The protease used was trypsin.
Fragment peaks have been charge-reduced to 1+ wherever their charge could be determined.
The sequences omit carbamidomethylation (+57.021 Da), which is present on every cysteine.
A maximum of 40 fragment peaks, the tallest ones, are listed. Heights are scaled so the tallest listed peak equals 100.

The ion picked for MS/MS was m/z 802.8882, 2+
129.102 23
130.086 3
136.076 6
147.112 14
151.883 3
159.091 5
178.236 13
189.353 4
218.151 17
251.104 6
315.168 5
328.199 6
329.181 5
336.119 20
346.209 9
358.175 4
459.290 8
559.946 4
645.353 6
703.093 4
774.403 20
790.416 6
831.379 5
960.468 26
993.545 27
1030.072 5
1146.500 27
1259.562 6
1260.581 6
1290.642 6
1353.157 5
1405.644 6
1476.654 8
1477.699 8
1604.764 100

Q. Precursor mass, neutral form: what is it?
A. Evaluating 2 × (m/z − 1.00728) gives 1603.762 Da.

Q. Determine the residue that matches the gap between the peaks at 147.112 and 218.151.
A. The spacing of 71.039 matches alanine (A), whose residue mass is 71.037.

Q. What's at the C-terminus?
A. Lysine [K].

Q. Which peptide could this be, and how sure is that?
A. KADSGWWEGELQAK, firm

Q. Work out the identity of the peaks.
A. 129.102 is y1-H2O, 130.086 is y1-NH3, 147.112 is y1, 159.091 is imm(W), 218.151 is y2, 315.168 is b3, 328.199 is y3-H2O, 329.181 is y3-NH3, 346.209 is y3, 459.290 is y4, 645.353 is y6, 774.403 is y7, 831.379 is b7, 960.468 is y8, 1146.500 is b10, 1259.562 is b11, 1405.644 is y12, 1476.654 is y13, 1604.764 is precursor

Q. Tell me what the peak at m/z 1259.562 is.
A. It is b11 at m/z 1259.562: the first 11 residues (KADSGWWEGEL), charge 1+.

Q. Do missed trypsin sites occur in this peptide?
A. The peptide has 1, after K1.